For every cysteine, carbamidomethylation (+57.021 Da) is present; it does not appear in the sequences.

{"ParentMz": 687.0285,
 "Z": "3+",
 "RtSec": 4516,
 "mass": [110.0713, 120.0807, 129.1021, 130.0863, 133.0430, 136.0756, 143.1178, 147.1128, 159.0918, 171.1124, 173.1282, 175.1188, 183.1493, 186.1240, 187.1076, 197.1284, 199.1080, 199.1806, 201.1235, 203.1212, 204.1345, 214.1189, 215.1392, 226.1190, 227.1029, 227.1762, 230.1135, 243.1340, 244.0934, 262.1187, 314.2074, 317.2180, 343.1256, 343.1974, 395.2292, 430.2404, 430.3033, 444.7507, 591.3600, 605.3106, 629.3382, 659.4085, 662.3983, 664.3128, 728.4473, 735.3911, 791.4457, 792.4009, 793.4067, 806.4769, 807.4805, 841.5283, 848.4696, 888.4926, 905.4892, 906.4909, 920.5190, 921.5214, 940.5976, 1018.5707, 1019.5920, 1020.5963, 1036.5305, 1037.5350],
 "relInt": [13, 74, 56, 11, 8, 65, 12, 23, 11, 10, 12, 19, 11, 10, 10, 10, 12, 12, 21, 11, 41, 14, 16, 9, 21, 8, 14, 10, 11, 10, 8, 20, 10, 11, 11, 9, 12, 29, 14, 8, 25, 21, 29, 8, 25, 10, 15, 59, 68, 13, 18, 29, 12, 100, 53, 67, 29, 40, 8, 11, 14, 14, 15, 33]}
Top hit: LENGESLDSLLPEAFAVVR (probable)
PTMs: none
Formula: C91H147N23O31
Calculated monoisotopic mass: 2058.0633 Da
Error: +0.2 ppm
Matched intensity: 22%
Cleavages seen: 6 of 18
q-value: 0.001
Residues the ladder does not order: L1-E2, N3-L11, F15-V18
Fragment assignments: F immonium at 120.0807, y1+ at 175.1188, a2+ at 215.1392, b2+ at 243.1340, internal-SLL at 314.2074, y8++ at 444.7507, y5+ at 591.3600, y6+ at 662.3983, y7+ at 791.4457, y8+ at 888.4926
Likely interfering peptide: KPQGAFYIMVNFTQLLGK [z=3] - y1+ at 147.1128, y2+ at 204.1345, y3+ at 317.2180, y4+ at 430.3033, b6+ at 629.3382, y6+ at 659.4085, b7+ at 792.4009, y7+ at 806.4769, b8+ at 905.4892, y8+ at 920.5190, y9+ at 1019.5920, b9+ at 1036.5305

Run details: Protease: trypsin. The spectra come from Orbitrap Exploris 480, and fragmentation was by HCD.